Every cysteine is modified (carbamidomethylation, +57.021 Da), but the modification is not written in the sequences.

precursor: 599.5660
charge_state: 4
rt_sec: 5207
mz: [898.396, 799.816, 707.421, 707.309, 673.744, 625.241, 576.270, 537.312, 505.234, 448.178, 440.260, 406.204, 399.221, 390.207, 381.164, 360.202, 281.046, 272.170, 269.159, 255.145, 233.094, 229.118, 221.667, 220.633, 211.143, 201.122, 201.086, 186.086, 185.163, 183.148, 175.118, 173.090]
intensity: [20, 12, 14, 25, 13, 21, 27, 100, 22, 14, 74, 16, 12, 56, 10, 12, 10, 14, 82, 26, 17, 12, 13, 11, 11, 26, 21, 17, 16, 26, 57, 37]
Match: EMANDNKLLGQFDLVGIPPAPR
Confidence: toss-up, 60%
Lower-ranked matches: none in contention
Peaks accounted for:
* 537.31 = y5
* 269.16 = y5++
* 440.26 = y4
* 175.12 = y1
* 183.15 = internal IP-CO
* 201.12 = internal DL-CO
* 255.15 = y2-NH3
* 898.40 = b8-H2O
* 233.09 = a2
* 186.09 = internal AN
* 272.17 = y2
* 707.42 = y7
* 448.18 = internal GQFD
* 229.12 = internal DL
* 220.63 = y4++
* 211.14 = internal IP

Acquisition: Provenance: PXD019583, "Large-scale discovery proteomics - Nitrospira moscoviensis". Organism of origin: Nitrospira moscoviensis. Conditions of this sample: run type: fraction series; strain: M-1; genome: NZ_CP011801.1; material: cells; medium: NOB mineral salts medium with nitrite; setting: membrane bioreactor, steady state; extract: soluble protein fraction, high pH reversed-phase fractionated; fraction: high pH fraction 6. Proteolysis was carried out with trypsin. Tandem mass spectra were obtained on Q Exactive.